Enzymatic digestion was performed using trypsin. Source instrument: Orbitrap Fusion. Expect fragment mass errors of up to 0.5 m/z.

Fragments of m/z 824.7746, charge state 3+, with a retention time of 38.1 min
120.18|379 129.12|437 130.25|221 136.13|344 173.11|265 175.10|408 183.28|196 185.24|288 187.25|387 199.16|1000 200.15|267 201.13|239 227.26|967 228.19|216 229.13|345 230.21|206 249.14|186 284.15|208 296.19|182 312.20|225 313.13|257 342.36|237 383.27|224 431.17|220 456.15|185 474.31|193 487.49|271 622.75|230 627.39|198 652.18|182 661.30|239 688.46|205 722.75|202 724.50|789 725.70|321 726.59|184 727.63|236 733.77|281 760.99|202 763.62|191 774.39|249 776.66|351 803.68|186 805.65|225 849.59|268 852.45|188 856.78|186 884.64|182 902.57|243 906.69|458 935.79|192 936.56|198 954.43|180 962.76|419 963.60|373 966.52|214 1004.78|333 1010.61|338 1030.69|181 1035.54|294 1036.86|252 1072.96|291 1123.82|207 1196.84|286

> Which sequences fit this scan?
1. NNTAM(+15.99)LTTFHEVNMKPIILLR: 99%

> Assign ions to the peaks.
  120.18 imm. F
  175.10 y1
  229.13 b2
  312.20 b3-H2O
  313.13 b3-NH3
  383.27 y3-H2O or b4-H2O
  627.39 y5
  661.30 b6
  688.46 b12++
  724.50 y6
  805.65 y13++
  852.45 y7
  906.69 y15++
  1010.61 b9
  1036.86 y17++ or b18++
  1196.84 y10

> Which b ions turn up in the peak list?
b2, b6, b9 and b12.